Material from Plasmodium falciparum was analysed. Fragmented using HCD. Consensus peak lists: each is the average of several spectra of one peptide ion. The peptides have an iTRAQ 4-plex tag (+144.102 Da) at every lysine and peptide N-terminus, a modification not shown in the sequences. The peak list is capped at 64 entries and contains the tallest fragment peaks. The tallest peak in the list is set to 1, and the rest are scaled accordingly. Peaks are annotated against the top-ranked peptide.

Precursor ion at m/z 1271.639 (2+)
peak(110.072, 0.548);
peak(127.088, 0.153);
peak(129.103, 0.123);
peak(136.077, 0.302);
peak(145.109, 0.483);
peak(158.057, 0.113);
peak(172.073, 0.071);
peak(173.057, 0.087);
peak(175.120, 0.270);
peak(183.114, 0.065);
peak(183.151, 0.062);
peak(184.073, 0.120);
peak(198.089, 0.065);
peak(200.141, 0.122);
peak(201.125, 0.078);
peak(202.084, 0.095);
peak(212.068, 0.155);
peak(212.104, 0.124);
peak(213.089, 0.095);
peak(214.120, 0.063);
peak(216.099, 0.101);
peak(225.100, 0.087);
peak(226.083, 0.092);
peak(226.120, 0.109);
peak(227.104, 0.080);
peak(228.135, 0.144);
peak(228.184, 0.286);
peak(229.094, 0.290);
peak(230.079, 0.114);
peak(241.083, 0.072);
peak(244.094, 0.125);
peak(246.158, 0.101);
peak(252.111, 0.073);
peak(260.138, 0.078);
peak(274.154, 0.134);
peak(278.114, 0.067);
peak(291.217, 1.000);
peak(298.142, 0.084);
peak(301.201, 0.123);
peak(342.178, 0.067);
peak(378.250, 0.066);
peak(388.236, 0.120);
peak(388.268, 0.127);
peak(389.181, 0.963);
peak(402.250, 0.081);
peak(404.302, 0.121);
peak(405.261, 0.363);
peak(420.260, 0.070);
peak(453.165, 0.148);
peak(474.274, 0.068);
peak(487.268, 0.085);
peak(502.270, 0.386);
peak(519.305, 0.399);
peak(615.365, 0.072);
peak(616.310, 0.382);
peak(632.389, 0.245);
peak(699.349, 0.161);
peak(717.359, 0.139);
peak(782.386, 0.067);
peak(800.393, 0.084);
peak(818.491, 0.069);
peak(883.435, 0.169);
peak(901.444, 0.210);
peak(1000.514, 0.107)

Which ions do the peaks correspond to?
whole tag at 145.109, internal TV-H2O at 183.114, internal NS-H2O at 184.073, internal NT-H2O at 198.089, internal IN-CO at 200.141, internal TV at 201.125, internal NS at 202.084, internal NT at 216.099, internal IN at 228.135, internal NN at 229.094, a1 at 246.158, b1 at 274.154, y1 at 291.217, internal INN at 342.178, y2-NH3 at 388.236, b2 at 389.181, y2 at 405.261, a3 at 474.274, b3 at 502.270, y3 at 519.305, y4-NH3 at 615.365, b4 at 616.310, y4 at 632.389, b5-H2O at 699.349, b5 at 717.359, b6-H2O at 800.393, y6 at 818.491, b7-H2O at 901.444, b8-H2O at 1000.514

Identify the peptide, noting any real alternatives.
EDINTTTVFMEGQNSVINNK
Confidence: 99%

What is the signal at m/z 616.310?
The peak at m/z 616.310 is the ion b4, which here means the first 4 residues (EDIN), charge 1+.

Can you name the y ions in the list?
y1, y2, y3, y4 and y6.